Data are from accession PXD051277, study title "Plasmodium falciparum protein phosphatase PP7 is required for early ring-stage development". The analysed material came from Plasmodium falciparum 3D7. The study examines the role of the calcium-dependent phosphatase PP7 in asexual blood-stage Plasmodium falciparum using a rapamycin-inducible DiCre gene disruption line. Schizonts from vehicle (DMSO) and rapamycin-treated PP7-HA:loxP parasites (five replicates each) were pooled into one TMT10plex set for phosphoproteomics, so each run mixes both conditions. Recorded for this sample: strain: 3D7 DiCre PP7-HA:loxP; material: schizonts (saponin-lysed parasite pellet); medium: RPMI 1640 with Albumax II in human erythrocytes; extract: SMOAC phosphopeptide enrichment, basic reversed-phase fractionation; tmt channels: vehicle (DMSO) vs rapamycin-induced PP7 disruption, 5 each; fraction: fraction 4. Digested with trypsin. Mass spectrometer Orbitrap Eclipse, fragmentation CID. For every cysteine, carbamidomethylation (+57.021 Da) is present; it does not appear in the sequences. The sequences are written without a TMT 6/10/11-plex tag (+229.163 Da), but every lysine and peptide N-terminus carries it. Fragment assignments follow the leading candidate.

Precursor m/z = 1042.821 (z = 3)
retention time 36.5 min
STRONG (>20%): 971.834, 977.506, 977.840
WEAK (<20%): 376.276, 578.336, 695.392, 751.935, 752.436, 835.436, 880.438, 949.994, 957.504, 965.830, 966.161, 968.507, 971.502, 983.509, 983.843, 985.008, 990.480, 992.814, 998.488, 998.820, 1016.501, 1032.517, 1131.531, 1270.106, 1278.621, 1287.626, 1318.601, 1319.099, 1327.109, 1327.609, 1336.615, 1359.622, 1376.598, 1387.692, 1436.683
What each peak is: 376.28 y1; 578.34 y3; 695.39 y8-98^2; 751.94 y9-98^2; 752.44 y9-98^2+i; 835.44 y5; 880.44 b6; 949.99 b13-98^2; 990.48 b13-17^2; 1032.52 y7-98; 1131.53 b8; 1327.11 b19-98^2; 1327.61 b19-98^2+i; 1359.62 b10
Suggested sequence: GTNNTYHNNNS(ph)IKS(ph)QQESDK
Probability: 0.90
Modified residues: phosphorylation on S11 and phosphorylation on S14 | Elemental formula: C115[13C]12H205N34[15N]3O50P2 | Calculated monoisotopic mass: 3125.4425 Da | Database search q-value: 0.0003 | Taxon: Plasmodium falciparum